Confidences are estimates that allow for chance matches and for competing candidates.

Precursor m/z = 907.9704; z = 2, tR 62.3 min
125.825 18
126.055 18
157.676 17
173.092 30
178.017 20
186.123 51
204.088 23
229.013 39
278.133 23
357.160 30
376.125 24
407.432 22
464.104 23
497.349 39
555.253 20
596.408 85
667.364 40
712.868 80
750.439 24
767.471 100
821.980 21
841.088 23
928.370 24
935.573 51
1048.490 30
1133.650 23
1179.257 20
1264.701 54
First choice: [Carbamidomethyl]-KVIVVGNPANTNC[Carbamidomethyl]LTAS 70%; alternatively K[Carbamidomethyl]VIVVGNPANTNC[Carbamidomethyl]LTAS 20%
From protein: Malate dehydrogenase, cytoplasmic (MDH1, P40925); Organism: Homo sapiens
Identified fragments for the leading candidate: internal-TA 173.092; b1 186.123; y3 278.133; internal-TNC[Carbamidomethyl] 376.125; b4 497.349; b5 596.408; b13^2 712.868; b7-17 750.439; b7 767.471; b9 935.573; y10 1048.490; b11-17 1133.650; b12 1264.701

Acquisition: Source organism: Homo sapiens. Recorded for this sample: material: frontal cortex; clinical group: Alzheimer's disease. The digestion used Lys-N. Instrument: Orbitrap Eclipse; fragmentation: HCD.